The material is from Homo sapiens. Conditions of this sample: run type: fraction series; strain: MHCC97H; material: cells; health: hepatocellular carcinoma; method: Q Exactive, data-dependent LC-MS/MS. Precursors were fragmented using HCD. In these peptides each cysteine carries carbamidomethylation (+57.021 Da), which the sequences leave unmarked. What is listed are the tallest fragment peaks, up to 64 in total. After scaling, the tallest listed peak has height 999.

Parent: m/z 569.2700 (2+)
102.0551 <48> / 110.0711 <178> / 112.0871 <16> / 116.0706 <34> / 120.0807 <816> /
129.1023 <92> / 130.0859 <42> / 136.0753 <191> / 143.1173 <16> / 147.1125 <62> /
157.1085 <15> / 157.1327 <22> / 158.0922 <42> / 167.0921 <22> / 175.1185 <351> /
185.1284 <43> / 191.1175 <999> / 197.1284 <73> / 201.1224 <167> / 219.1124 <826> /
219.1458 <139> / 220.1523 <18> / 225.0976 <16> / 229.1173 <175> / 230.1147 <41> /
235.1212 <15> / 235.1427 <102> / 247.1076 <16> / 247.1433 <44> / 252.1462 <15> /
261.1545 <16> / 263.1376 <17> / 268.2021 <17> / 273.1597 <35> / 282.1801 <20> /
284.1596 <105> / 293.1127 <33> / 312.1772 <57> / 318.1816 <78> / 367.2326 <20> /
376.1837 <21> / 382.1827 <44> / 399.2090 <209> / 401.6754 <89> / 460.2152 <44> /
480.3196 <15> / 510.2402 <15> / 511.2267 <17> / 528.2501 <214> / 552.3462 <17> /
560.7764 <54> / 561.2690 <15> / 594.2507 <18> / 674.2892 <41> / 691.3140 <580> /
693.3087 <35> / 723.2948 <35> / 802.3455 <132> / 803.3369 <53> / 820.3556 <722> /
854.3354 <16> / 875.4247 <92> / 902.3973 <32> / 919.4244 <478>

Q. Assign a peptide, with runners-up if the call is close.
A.
- AFVEYESHR | 99%

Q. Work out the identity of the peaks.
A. 191.1175 = a2, 219.1124 = b2, 120.0807 = F immonium, 820.3556 = y6, 691.3140 = y5, 919.4244 = y7, 175.1185 = y1, 528.2501 = y4, 399.2090 = y3, 136.0753 = Y immonium, 110.0711 = H immonium, 229.1173 = int VE, 201.1224 = int VE-CO, 802.3455 = y6-H2O, 401.6754 = y6-H2O^2, 318.1816 = b3, 312.1772 = y2, 803.3369 = y6-NH3, 102.0551 = E immonium, 247.1433 = int FV, 460.2152 = y7^2, 382.1827 = y3-NH3, 158.0922 = y1-NH3, 674.2892 = y5-NH3, 293.1127 = int EY, 902.3973 = y7-NH3, 376.1837 = int FVE, 511.2267 = y4-NH3, 225.0976 = int SH, 112.0871 = R-NH3 immonium, 510.2402 = y4-H2O, 157.1085 = y1-H2O

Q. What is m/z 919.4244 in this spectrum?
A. mz=919.4244; ion=y7; description=the last 7 residues (VEYESHR), charge 1+

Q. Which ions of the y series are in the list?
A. y1, y2, y3, y4, y5, y6 and y7.

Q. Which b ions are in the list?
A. b2 and b3.

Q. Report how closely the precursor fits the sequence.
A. The calculated m/z is 569.2698, so the error is +0.3 ppm.